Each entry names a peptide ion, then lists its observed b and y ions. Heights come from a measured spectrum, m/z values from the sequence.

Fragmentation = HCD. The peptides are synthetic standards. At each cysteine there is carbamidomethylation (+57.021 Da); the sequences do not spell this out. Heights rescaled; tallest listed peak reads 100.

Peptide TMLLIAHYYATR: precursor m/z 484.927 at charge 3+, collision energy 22
175.119 -- 0.66 y1
233.095 -- 15.82 b2
276.167 -- 0.21 y2
346.180 -- 4.17 b3
347.204 -- 0.68 y3
390.725 -- 0.26 b7++
405.698 -- 3.45 y6++
441.217 -- 6.01 y7++
459.264 -- 1.27 b4
497.759 -- 14.47 y8++
510.267 -- 1.98 y4
554.301 -- 28.49 y9++
610.843 -- 100.00 y10++
673.330 -- 4.17 y5
676.363 -- 7.84 y11++
810.389 -- 3.20 y6
881.426 -- 2.96 y7
994.510 -- 1.44 y8

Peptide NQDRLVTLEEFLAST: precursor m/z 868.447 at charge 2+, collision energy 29
120.066 -- 3.15 y1
207.098 -- 11.94 y2
243.109 -- 3.84 b2
278.135 -- 3.08 y3
358.136 -- 0.83 b3
391.219 -- 3.87 y4
414.222 -- 2.47 b7++
470.764 -- 7.52 b8++
514.237 -- 2.70 b4
535.285 -- 40.38 b9++
538.287 -- 2.50 y5
599.807 -- 100.00 b10++
627.321 -- 4.99 b5
667.330 -- 0.97 y6
673.341 -- 35.57 b11++
726.389 -- 37.65 b6
729.883 -- 10.07 b12++
765.402 -- 4.13 b13++
796.372 -- 0.64 y7
808.918 -- 2.02 b14++
827.437 -- 16.39 b7
940.521 -- 24.38 b8
1069.564 -- 23.41 b9
1198.606 -- 54.30 b10
1345.675 -- 35.79 b11
1458.759 -- 16.37 b12
1493.785 -- 1.03 y13
1529.796 -- 8.30 b13

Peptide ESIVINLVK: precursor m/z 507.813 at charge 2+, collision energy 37
147.113 -- 32.40 y1
217.082 -- 24.30 b2
246.181 -- 43.73 y2
293.700 -- 0.50 y5++
330.166 -- 6.87 b3
343.234 -- 1.29 y6++
359.265 -- 27.25 y3
399.776 -- 0.24 y7++
429.234 -- 1.96 b4
473.308 -- 64.45 y4
542.318 -- 0.38 b5
586.392 -- 100.00 y5
656.361 -- 0.23 b6
685.461 -- 71.14 y6
769.445 -- 0.68 b7
798.545 -- 10.47 y7
885.577 -- 3.21 y8

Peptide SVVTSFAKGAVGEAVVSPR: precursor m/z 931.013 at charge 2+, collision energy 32
175.119 -- 10.45 y1
187.108 -- 17.10 b2
272.172 -- 8.75 y2
286.176 -- 11.88 b3
359.204 -- 10.57 y3
387.224 -- 6.43 b4
585.336 -- 7.95 y12++
692.361 -- 11.80 b7
694.388 -- 5.68 y14++
737.904 -- 6.98 y15++
788.428 -- 11.06 y16++
814.442 -- 29.88 y8
837.962 -- 18.04 y17++
913.510 -- 18.24 y9
984.547 -- 15.76 y10
1041.569 -- 100.00 y11
1169.664 -- 41.97 y12
1240.701 -- 45.65 y13
1387.769 -- 20.24 y14
1474.801 -- 21.63 y15
1575.849 -- 18.07 y16

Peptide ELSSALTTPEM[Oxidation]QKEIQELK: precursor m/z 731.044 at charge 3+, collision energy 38
147.113 -- 46.68 y1
243.134 -- 42.82 b2
260.197 -- 59.28 y2
330.166 -- 3.88 b3
389.239 -- 17.07 y3
488.235 -- 3.45 b5
517.298 -- 20.95 y4
581.810 -- 16.44 y9++
630.382 -- 23.23 y5
646.332 -- 9.07 y10++
694.858 -- 100.00 y11++
745.382 -- 22.35 y12++
759.425 -- 28.05 y6
795.906 -- 8.87 y13++
852.448 -- 3.82 y14++
887.520 -- 27.81 y7
1015.578 -- 13.84 y8
1162.614 -- 7.97 y9
1388.709 -- 24.62 y11

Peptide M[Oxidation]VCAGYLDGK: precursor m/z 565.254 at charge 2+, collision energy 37
147.113 -- 45.63 y1
204.134 -- 100.00 y2
247.111 -- 32.01 b2
319.161 -- 74.61 y3
407.142 -- 24.56 b3
432.245 -- 48.66 y4
442.203 -- 4.40 y8++
595.309 -- 20.21 y5
652.330 -- 59.13 y6
723.367 -- 39.65 y7
883.398 -- 56.30 y8
982.466 -- 9.99 y9

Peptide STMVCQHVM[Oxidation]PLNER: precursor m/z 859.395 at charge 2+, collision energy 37
175.119 -- 36.23 y1
189.087 -- 24.02 b2
304.162 -- 9.91 y2
320.127 -- 34.16 b3
418.204 -- 8.48 y3
419.196 -- 23.94 b4
472.210 -- 3.42 b8++
506.256 -- 4.42 y8++
628.341 -- 100.00 y5
650.300 -- 9.11 y10++
699.834 -- 3.82 y11++
775.377 -- 24.35 y6
844.344 -- 22.69 b7
874.445 -- 18.79 y7
943.412 -- 17.09 b8
1011.504 -- 17.15 y8
1090.448 -- 2.82 b9
1139.563 -- 8.07 y9
1299.593 -- 7.82 y10
1300.585 -- 3.22 b11

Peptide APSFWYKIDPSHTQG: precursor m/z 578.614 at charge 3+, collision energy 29
169.097 -- 54.87 b2
204.098 -- 17.27 y2
256.129 -- 12.15 b3
305.146 -- 18.83 y3
313.648 -- 8.36 y6++
442.204 -- 14.79 y4
491.751 -- 12.25 y9++
554.777 -- 14.15 b9++
573.283 -- 25.89 y10++
589.277 -- 6.06 b5
626.289 -- 96.21 y6
666.323 -- 51.29 y11++
739.857 -- 34.86 y12++
741.316 -- 32.09 y7
752.340 -- 10.67 b6
765.872 -- 6.71 b13++
783.373 -- 100.00 y13++
831.899 -- 27.99 y14++
854.400 -- 25.25 y8
880.435 -- 5.08 b7
982.495 -- 12.17 y9
1108.546 -- 5.16 b9
1145.559 -- 8.37 y10

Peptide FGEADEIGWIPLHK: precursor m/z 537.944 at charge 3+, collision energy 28
147.113 -- 12.42 y1
205.097 -- 23.17 b2
247.658 -- 9.31 y4++
284.172 -- 11.29 y2
304.200 -- 3.19 y5++
334.140 -- 8.55 b3
397.240 -- 7.77 y6++
405.177 -- 3.99 b4
425.750 -- 12.66 y7++
482.292 -- 5.36 y8++
494.309 -- 100.00 y4
520.204 -- 5.02 b5
604.327 -- 7.48 y10++
607.393 -- 31.42 y5
639.846 -- 17.13 y11++
649.246 -- 18.91 b6
704.367 -- 22.51 y12++
732.878 -- 36.65 y13++
793.472 -- 14.21 y6
819.352 -- 15.38 b8
850.493 -- 49.83 y7
963.577 -- 7.43 y8
1005.431 -- 7.98 b9

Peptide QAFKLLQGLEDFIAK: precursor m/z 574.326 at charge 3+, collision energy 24
147.113 -- 15.91 y1
218.150 -- 21.57 y2
446.742 -- 11.83 y8++
478.302 -- 13.50 y4
510.772 -- 30.54 y9++
593.329 -- 34.33 y5
687.903 -- 12.72 y12++
701.434 -- 13.13 b6
722.372 -- 100.00 y6
761.437 -- 45.46 y13++
835.456 -- 12.22 y7
892.477 -- 76.07 y8

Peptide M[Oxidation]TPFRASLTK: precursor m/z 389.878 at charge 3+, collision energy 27
147.113 -- 16.76 y1
248.160 -- 8.26 y2
249.090 -- 5.23 b2
338.211 -- 3.56 y6++
361.245 -- 1.78 y3
411.745 -- 23.72 y7++
448.277 -- 1.77 y4
460.272 -- 100.00 y8++
510.795 -- 6.81 y9++
519.314 -- 1.91 y5
822.483 -- 1.61 y7

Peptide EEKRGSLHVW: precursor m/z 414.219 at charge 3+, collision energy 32
205.097 -- 100.00 y1
259.092 -- 1.07 b2
272.148 -- 0.29 b4++
277.658 -- 1.51 y4++
304.166 -- 24.85 y2
321.174 -- 1.78 y5++
344.175 -- 0.61 b6++
400.717 -- 1.51 b7++
427.735 -- 3.66 y7++
441.224 -- 1.49 y3
469.246 -- 85.21 b8++
491.783 -- 4.56 y8++
518.780 -- 19.51 b9++
554.309 -- 0.90 y4
556.304 -- 2.51 y9++
600.310 -- 0.46 b5
641.341 -- 1.42 y5
687.342 -- 1.45 b6
698.362 -- 0.69 y6
800.426 -- 5.63 b7
937.485 -- 3.49 b8

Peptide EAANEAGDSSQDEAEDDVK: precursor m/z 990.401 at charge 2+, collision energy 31
147.113 -- 15.01 y1
201.087 -- 27.95 b2
246.181 -- 30.30 y2
272.124 -- 10.64 b3
361.208 -- 13.79 y3
386.167 -- 24.80 b4
476.235 -- 32.25 y4
515.210 -- 19.30 b5
568.241 -- 8.99 y10++
605.278 -- 21.18 y5
676.315 -- 36.33 y6
805.357 -- 41.16 y7
920.384 -- 39.16 y8
1048.443 -- 10.32 y9
1135.475 -- 26.15 y10
1222.507 -- 50.49 y11
1337.534 -- 22.97 y12
1394.555 -- 100.00 y13
1465.593 -- 59.38 y14
1594.635 -- 9.46 y15
1708.678 -- 12.83 y16